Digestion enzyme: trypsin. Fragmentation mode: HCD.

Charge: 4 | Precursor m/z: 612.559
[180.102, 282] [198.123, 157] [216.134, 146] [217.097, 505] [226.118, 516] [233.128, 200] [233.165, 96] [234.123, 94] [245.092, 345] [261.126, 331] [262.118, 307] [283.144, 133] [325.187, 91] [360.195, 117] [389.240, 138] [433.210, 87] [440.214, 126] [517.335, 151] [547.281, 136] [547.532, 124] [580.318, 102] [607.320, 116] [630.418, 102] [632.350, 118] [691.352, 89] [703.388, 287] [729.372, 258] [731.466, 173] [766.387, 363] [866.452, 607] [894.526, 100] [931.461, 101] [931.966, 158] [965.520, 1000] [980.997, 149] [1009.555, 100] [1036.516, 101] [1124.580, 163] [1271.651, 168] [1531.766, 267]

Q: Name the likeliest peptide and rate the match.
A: FNPQVDSKPYFDDYTIKLEK, 99%

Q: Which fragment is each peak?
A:
389.24: y3
517.34: y4
630.42: y5
731.47: y6
894.53: y7
1009.56: y8
1124.58: y9
1271.65: y10
1531.77: y12
766.39: y12^2
931.46: y15^2
981.00: y16^2
729.37: y18^3
547.28: y18^4
262.12: b2
1036.52: y17-NH3^2
245.09: b2-NH3
234.12: a2
325.19: int(PQV)
440.21: int(PQVD)
547.53: y18^4 isotope
931.97: y15^2 isotope
Probable second peptide in the scan: IM(+15.99)VYAVNPFR, charge 2, m/z 613.32; its peaks: b2 261.13, b3 360.20, y5 632.35, y6 703.39, y7 866.45, y8 965.52